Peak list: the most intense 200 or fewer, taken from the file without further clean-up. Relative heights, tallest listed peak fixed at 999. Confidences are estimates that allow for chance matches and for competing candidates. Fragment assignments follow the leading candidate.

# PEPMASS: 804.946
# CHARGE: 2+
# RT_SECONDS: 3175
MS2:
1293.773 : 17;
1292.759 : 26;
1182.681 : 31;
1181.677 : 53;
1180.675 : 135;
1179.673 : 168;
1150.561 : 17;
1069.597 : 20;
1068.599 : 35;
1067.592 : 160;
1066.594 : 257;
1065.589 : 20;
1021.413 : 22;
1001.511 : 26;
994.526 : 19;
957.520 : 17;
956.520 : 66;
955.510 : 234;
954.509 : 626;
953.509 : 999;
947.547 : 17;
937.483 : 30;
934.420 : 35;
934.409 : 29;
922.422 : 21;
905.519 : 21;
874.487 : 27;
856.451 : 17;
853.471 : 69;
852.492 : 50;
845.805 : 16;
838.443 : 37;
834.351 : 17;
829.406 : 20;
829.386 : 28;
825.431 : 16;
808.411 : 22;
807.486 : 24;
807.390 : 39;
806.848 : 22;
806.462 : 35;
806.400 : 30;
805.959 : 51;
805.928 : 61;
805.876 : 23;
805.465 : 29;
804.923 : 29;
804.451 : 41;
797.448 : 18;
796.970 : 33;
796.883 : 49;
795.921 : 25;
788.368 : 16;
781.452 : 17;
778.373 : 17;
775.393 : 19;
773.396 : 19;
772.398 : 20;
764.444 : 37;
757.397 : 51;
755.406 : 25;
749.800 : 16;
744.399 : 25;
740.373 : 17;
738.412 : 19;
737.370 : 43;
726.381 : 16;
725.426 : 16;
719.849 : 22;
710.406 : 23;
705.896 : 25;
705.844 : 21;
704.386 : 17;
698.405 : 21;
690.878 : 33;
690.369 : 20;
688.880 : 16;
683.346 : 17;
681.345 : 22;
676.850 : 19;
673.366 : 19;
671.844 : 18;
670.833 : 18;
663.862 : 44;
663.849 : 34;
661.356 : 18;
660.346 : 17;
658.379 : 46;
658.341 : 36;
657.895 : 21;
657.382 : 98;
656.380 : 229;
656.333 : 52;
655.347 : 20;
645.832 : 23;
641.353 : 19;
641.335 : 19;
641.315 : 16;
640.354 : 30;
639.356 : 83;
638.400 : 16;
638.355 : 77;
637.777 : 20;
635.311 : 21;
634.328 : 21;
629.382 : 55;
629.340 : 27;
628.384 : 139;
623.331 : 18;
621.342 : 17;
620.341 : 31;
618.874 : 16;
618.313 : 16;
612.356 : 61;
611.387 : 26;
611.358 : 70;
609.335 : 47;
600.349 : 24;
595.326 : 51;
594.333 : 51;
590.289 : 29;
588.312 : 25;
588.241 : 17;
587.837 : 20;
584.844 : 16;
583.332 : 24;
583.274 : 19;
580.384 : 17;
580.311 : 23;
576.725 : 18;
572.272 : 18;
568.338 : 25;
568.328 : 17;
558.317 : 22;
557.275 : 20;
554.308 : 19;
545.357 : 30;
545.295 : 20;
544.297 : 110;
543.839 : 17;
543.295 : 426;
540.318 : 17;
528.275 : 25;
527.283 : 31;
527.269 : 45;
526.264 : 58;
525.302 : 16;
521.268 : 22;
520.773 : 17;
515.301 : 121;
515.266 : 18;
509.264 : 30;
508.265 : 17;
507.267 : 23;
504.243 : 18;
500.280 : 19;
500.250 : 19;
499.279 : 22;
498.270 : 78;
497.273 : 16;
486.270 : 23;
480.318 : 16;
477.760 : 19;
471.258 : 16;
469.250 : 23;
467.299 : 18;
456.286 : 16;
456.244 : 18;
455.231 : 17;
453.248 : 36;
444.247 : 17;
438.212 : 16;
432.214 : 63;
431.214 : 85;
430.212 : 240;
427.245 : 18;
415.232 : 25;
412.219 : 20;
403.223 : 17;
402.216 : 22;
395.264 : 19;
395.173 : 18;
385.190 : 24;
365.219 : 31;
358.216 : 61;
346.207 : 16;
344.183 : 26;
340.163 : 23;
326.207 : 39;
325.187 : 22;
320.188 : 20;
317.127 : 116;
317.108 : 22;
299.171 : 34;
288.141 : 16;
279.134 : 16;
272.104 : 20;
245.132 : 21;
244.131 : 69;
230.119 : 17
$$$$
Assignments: 346.207 y3 +AQK, 509.264 y4 +Y, 656.333 y5 +F, 757.397 y6 +T, 856.451 y7 +V, 953.509 y8 +P, 1066.594 y9 +I, 1179.673 y10 +L, 1292.759 y11 +I, 317.127 b3 +GQM, 430.212 b4 +I, 543.295 b5 +L, 656.380 b6 +I, 852.492 b8 +PV, 838.443 y7-18, 526.264 b5-17, 639.356 b6-17, 402.216 a4, 515.301 a5, 628.384 a6, 245.132 internal MI, 358.216 internal MIL, 486.270 internal QMIL, 431.214 b4 isotope, 544.297 b5 isotope, 545.295 b5 2nd isotope, 629.382 a6 isotope, 640.354 b6-17 isotope, 641.353 b6-17 2nd isotope, 657.382 b6 isotope, 954.509 y8 isotope, 955.510 y8 2nd isotope, 956.520 y8 3rd isotope, 1067.592 y9 isotope, 1068.599 y9 2nd isotope, 1069.597 y9 3rd isotope, 1180.675 y10 isotope, 1181.677 y10 2nd isotope, 1182.681 y10 3rd isotope, 1293.773 y11 isotope
Candidate: GQMILIPVTFYAQK
Certainty: 99%
Formula: C76H121N17O19S; Calculated mass: 1607.8745 Da; Matched intensity: 55%; Precursor neutral mass: 1607.877 Da; Order not fixed by the main ion series: G1-M3, A12-K14

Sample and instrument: Derived from Phocaeicola dorei CL02T00C15. Recorded for this sample: strain: CL02T00C15; medium: SAB+ broth. Proteins were digested with trypsin. Spectra were acquired on timsTOF Pro.